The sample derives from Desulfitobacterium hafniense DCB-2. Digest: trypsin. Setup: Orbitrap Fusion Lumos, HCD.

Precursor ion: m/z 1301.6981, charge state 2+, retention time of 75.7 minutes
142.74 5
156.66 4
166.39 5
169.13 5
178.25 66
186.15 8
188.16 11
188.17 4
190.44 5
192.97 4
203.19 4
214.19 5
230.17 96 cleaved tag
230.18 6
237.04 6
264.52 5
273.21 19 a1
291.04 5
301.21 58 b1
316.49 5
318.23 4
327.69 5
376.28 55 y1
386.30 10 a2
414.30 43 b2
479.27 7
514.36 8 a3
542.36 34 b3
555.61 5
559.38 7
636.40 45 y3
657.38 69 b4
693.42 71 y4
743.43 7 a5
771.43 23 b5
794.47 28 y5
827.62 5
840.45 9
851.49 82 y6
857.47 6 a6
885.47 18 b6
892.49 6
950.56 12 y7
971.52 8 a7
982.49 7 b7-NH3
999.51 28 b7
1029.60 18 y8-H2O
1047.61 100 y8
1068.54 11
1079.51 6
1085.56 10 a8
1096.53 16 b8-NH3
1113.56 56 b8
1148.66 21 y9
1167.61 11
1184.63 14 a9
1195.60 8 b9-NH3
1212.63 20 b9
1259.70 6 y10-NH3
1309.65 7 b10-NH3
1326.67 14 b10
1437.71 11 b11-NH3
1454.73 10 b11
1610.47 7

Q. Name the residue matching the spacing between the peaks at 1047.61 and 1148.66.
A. gap=101.05; residue=threonine (T); residue mass=101.05

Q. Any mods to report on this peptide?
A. Yes, modified as follows: a TMT 6/10/11-plex tag on the N-terminus and a TMT 6/10/11-plex tag on K20.

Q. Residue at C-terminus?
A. Lysine, i.e. K.

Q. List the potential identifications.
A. (+229.16)-ALQDNNNNVNQTPVGTGPYK(+229.16) - 99%

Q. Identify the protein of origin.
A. 4-phytase (Dhaf_0453, B8G1Z7), residues 192 to 211.